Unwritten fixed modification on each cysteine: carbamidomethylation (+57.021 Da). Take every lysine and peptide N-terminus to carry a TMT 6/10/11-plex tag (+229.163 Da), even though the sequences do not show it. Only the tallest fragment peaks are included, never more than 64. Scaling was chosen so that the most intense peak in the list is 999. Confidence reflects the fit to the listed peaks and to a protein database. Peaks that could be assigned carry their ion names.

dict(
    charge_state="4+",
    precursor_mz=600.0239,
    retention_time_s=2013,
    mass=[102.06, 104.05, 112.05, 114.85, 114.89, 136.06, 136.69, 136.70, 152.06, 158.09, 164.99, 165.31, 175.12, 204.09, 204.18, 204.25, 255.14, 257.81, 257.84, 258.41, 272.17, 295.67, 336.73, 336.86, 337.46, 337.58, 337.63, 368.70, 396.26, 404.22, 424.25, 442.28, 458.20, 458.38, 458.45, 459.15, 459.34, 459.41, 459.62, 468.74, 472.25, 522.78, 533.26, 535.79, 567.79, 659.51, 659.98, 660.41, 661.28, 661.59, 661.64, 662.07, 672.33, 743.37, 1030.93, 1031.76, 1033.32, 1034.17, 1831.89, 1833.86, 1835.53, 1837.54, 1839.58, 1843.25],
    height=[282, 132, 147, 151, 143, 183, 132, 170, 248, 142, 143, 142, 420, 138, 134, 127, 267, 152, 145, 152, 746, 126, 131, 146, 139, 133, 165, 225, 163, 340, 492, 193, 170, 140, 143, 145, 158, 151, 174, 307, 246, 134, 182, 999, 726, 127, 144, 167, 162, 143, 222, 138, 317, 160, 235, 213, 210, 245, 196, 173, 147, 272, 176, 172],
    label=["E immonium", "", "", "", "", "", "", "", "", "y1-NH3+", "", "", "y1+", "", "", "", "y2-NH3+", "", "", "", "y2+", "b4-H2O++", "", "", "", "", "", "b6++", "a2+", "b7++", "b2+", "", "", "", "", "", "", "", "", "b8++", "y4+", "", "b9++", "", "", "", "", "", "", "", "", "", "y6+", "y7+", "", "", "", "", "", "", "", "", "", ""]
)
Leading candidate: GHPSAGAEEEGGSDGSAAEAEPR, 90%
Modified residues: only the fixed ones
Mass error: -0.6 ppm
Matched intensity: 32%
Cleavages seen: 10 of 22
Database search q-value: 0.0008
From protein: Eukaryotic translation initiation factor 3 subunit B (Eif3b, Q8JZQ9)
Precursor neutral mass: 2396.066 Da
Order not shown by the fragments: G1-H2, P3-G6, E10-S16, A18-E19, A20-E21

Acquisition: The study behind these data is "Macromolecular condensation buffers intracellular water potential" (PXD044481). This sample is of Mus musculus origin. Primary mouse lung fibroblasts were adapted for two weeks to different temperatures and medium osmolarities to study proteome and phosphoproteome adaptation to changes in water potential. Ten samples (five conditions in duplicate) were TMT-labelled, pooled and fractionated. Digest: trypsin. The measurements used Q Exactive as the mass spectrometer and HCD for fragmentation.